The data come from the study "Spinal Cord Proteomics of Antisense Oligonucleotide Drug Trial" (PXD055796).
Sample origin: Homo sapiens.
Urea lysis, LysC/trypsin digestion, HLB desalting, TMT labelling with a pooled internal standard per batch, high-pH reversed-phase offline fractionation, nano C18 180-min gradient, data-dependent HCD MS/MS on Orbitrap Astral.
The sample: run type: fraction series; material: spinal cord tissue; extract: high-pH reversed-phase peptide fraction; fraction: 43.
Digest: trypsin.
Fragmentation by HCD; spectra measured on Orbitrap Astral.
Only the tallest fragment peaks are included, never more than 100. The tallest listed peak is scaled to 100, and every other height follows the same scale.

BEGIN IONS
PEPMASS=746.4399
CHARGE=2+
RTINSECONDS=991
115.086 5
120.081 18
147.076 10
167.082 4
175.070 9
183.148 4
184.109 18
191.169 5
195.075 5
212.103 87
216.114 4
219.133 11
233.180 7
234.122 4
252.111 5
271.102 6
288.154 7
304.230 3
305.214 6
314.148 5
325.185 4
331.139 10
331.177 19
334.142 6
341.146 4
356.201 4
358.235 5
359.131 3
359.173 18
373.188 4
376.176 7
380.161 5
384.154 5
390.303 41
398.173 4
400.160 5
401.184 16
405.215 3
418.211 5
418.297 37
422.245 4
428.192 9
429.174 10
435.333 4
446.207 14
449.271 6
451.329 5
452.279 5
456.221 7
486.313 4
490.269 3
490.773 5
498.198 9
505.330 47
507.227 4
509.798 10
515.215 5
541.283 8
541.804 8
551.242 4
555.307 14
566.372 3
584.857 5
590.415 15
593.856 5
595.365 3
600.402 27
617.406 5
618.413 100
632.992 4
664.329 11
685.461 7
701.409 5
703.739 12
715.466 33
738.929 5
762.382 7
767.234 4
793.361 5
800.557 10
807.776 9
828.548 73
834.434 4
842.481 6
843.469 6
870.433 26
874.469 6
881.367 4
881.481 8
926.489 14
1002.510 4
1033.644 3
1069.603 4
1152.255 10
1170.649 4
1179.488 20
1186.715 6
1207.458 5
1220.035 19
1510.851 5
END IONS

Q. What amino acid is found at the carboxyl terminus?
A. Leucine or isoleucine, L/I.

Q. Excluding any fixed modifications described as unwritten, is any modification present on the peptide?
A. Yes, a TMTpro tag on the N-terminus.

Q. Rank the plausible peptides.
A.
1. [+304.2071]-ISLPLPNFSSL, very high, 99%

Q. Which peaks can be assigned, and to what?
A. 219.13 y2, 664.33 y6, 874.47 y8, 418.30 b1, 505.33 b2, 618.41 b3, 715.47 b4, 828.55 b5, 1186.72 b8, 288.15 y3-H2O, 600.40 b3-H2O, 390.30 a1, 590.42 a3, 800.56 a5, 325.19 int. LPN, 359.17 int. PNF, 120.08 imm(F), 305.21 cleaved tag

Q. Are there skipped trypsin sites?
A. None were missed.